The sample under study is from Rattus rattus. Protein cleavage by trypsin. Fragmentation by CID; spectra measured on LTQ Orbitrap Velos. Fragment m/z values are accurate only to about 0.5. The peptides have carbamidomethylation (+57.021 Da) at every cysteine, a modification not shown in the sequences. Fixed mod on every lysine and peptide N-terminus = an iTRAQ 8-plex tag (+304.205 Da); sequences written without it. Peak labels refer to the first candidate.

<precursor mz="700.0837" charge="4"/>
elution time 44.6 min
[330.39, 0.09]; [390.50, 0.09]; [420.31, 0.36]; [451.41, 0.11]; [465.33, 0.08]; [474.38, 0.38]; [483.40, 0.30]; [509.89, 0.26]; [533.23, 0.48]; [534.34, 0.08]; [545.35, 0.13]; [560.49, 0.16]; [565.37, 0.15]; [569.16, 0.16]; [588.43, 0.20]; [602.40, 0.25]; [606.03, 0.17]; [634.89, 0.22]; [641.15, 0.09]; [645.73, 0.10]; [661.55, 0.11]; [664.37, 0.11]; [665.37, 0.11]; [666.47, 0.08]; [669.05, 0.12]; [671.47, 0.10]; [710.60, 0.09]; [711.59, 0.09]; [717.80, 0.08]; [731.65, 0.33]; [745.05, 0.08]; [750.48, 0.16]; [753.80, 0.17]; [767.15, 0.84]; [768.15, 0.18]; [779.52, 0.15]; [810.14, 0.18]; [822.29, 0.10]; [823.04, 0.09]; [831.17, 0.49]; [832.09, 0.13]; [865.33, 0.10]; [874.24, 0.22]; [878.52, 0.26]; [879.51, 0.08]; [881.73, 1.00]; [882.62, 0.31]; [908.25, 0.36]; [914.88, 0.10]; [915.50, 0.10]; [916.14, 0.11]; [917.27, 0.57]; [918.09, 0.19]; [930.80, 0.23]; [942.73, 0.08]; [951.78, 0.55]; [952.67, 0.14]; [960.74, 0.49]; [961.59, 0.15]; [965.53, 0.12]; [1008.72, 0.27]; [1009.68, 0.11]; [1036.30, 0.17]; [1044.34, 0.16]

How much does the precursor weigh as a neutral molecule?
2796.306 Da, from (m/z − 1.00728) × 4.

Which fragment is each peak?
908.25 [y7], 731.65 [y11 2+], 767.15 [y12 2+], 831.17 [y13 2+], 881.73 [y14 2+], 917.27 [y15 2+], 960.74 [y16 2+], 420.31 [b1], 533.23 [b2], 750.48 [b4], 878.52 [b5], 965.53 [b6], 669.05 [b10 2+], 534.34 [b2 13C], 879.51 [b5 13C]

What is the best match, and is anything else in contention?
DLCGQSATQAM[Oxidation]DQYTFELSRR, probability 99%

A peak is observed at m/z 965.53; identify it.
Identity of m/z 965.53: b6 - the first 6 residues (DLCGQS), charge 1+.

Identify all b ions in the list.
b1, b2, b4, b5, b6 and b10.

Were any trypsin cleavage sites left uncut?
1, after R20.

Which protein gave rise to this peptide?
Vitamin D-binding protein (Gc, P04276, Rattus norvegicus), residues 333 to 353.